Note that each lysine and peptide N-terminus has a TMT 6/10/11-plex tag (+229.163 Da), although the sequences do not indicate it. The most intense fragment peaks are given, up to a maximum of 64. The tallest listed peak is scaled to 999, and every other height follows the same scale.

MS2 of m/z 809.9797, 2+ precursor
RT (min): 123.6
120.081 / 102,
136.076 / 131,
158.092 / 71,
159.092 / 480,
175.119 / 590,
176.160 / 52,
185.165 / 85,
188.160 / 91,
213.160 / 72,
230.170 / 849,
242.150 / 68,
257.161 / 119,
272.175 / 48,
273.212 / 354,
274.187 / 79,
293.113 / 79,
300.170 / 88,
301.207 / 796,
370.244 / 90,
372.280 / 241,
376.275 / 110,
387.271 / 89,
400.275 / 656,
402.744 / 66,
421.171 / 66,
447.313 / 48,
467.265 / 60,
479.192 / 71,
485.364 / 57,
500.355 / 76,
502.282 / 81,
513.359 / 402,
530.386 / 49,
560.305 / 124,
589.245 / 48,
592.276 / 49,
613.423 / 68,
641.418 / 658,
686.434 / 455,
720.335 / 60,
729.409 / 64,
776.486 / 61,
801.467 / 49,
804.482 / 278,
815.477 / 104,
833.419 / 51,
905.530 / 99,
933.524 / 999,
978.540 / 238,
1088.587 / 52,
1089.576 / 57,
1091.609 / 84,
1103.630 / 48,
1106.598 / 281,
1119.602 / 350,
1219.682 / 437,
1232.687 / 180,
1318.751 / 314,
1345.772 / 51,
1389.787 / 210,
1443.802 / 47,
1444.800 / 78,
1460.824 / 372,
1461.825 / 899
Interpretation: AVLQYEWLLVR
Estimated confidence: 0.99
Runners-up: none in contention
Modifications: only the fixed ones
Monoisotopic mass: 1617.9446 Da
Error: +0.2 ppm
Share of listed intensity explained: 80%
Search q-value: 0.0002
Order not fixed by the main ion series: none
Fragment ions:
120.081 / 102 = ?,
136.076 / 131 = immonium Y,
158.092 / 71 = y1-NH3+,
159.092 / 480 = immonium W,
175.119 / 590 = y1+,
176.160 / 52 = ?,
185.165 / 85 = internal VL-CO,
188.160 / 91 = ?,
213.160 / 72 = internal VL,
230.170 / 849 = whole tag,
242.150 / 68 = internal LQ,
257.161 / 119 = y2-NH3+,
272.175 / 48 = internal WL-CO,
273.212 / 354 = a1+,
274.187 / 79 = y2+,
293.113 / 79 = internal YE,
300.170 / 88 = internal WL,
301.207 / 796 = b1+,
370.244 / 90 = y3-NH3+,
372.280 / 241 = a2+,
376.275 / 110 = ?,
387.271 / 89 = y3+,
400.275 / 656 = b2+,
402.744 / 66 = ?,
421.171 / 66 = internal QYE,
447.313 / 48 = ?,
467.265 / 60 = ?,
479.192 / 71 = internal YEW,
485.364 / 57 = a3+,
500.355 / 76 = y4+,
502.282 / 81 = ?,
513.359 / 402 = b3+,
530.386 / 49 = ?,
560.305 / 124 = ?,
589.245 / 48 = ?,
592.276 / 49 = internal YEWL,
613.423 / 68 = a4+,
641.418 / 658 = b4+,
686.434 / 455 = y5+,
720.335 / 60 = ?,
729.409 / 64 = ?,
776.486 / 61 = a5+,
801.467 / 49 = parent-NH3++,
804.482 / 278 = b5+,
815.477 / 104 = y6+,
833.419 / 51 = ?,
905.530 / 99 = a6+,
933.524 / 999 = b6+,
978.540 / 238 = y7+,
1088.587 / 52 = y8-H2O+,
1089.576 / 57 = y8-NH3+,
1091.609 / 84 = a7+,
1103.630 / 48 = ?,
1106.598 / 281 = y8+,
1119.602 / 350 = b7+,
1219.682 / 437 = y9+,
1232.687 / 180 = b8+,
1318.751 / 314 = y10+,
1345.772 / 51 = b9+,
1389.787 / 210 = ?,
1443.802 / 47 = ?,
1444.800 / 78 = ?,
1460.824 / 372 = ?,
1461.825 / 899 = ?

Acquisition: The analysed material came from Drosophila melanogaster. The enzyme used for digestion was trypsin. How were the spectra acquired? On Orbitrap Fusion, using HCD.